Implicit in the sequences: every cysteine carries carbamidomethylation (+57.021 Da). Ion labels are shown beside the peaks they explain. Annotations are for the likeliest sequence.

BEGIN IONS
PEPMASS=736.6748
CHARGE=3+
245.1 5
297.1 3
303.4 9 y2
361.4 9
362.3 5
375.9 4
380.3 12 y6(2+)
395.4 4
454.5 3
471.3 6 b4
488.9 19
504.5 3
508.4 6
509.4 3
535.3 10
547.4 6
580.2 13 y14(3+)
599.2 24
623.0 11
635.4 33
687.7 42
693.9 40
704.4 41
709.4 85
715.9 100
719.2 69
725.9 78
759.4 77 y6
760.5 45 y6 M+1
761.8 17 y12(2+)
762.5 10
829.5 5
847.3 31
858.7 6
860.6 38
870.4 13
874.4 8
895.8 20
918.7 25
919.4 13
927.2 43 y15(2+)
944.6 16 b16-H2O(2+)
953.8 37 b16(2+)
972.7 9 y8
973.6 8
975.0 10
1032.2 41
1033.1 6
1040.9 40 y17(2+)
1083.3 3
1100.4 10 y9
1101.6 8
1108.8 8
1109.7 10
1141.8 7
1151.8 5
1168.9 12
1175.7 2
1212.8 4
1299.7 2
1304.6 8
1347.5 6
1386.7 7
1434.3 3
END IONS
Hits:
- KQVDSEHM[Oxidation]HQNVPTEEQR 99%
PTMs: oxidation on M8
Precursor error: +0.0 ppm
Backbone bonds with an ion: 8 of 17
Species: Homo sapiens
Observed mass: 2207.003 Da
Order not fixed by the main ion series: Q2-V3, S5-E6, H7-H9, N11-V12, P13-E16, Q17-R18

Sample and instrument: The analysed material came from Homo sapiens. The study asks how the paralogous pseudokinases NRBP1 and NRBP2 regulate LINE1 retrotransposition. Endogenous NRBP1/2 was immunoprecipitated from MCF-7 cells with an antibody recognising both proteins and compared with a normal rabbit IgG control, in three replicates, to define the interactome. Experimental condition: strain: MCF-7; material: cells; extract: immunoprecipitate, in-gel trypsin digest. Digested with trypsin. Expect fragment mass errors of up to 0.5 m/z.